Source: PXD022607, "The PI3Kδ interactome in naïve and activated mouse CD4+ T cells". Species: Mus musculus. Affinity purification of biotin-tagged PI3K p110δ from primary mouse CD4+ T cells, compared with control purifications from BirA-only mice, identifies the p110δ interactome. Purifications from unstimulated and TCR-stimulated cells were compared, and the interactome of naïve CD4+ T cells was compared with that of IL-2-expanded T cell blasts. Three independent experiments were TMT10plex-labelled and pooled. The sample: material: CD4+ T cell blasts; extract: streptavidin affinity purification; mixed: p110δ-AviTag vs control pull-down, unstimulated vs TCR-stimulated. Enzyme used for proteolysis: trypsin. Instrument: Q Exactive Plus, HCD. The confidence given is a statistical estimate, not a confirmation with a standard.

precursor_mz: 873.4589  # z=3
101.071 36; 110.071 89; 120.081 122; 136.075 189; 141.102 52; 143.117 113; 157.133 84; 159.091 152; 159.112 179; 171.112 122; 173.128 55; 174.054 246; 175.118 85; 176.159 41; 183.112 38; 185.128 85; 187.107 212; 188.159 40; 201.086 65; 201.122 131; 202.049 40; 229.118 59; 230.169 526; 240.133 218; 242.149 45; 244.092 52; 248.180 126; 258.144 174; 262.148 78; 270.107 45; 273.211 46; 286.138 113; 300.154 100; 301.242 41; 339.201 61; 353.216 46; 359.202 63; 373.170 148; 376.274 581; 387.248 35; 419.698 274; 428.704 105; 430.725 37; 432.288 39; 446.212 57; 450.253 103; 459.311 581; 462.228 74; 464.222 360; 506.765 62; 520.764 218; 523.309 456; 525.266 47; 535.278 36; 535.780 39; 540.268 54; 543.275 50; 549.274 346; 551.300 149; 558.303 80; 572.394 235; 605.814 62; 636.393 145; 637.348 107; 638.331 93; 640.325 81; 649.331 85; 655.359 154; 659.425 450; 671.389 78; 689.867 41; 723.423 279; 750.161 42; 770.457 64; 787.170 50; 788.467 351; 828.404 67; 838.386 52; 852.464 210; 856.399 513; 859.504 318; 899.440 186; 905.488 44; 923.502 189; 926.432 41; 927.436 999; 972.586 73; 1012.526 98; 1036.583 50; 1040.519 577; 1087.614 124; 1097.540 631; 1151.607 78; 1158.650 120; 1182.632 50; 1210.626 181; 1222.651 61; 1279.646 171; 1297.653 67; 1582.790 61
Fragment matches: {"136.075": "immonium Y", "143.117": "internal IG-CO", "157.133": "internal AI-CO", "159.091": "immonium W", "159.112": "internal SV-CO", "171.112": "internal IG", "173.128": "internal LS-CO", "183.112": "internal LS-H2O", "185.128": "internal AI", "187.107": "internal SV", "201.086": "internal AE", "201.122": "internal LS", "229.118": "internal DL", "230.169": "cleaved tag", "240.133": "internal GLS-H2O", "242.149": "internal AIG", "258.144": "internal GLS", "286.138": "internal VAD", "300.154": "internal ADL", "373.170": "internal SVAD", "376.274": "y1", "450.253": "b2", "459.311": "y2-CH4SO", "523.309": "y2", "551.300": "b3", "572.394": "y3-CH4SO", "636.393": "y3", "638.331": "b4", "659.425": "y4-CH4SO", "723.423": "y4", "788.467": "y5-CH4SO", "828.404": "a5", "838.386": "b5-H2O", "852.464": "y5", "856.399": "b5", "859.504": "y6-CH4SO", "899.440": "a6", "905.488": "y6-H2O", "923.502": "y6", "927.436": "b6", "972.586": "y7-CH4SO", "1012.526": "a7", "1036.583": "y7", "1040.519": "b7", "1087.614": "y8-CH4SO", "1097.540": "b8", "1151.607": "y8", "1158.650": "y9-CH4SO", "1182.632": "a9", "1210.626": "b9", "1222.651": "y9", "1279.646": "b10-H2O", "1297.653": "b10", "1582.790": "b13"}
Putative peptide: (tmt)-GYTSW(diox)AIGLSVADLAESIM(ox)K(tmt) [90%]
Molecular formula: C111[13C]8H190N24[15N]2O37S
Precursor error: -6.3 ppm
Explained intensity: 73%
Protein match: L-lactate dehydrogenase A chain (Ldha, P06151)
Location: 246-265
Order taken from the database: G1-Y2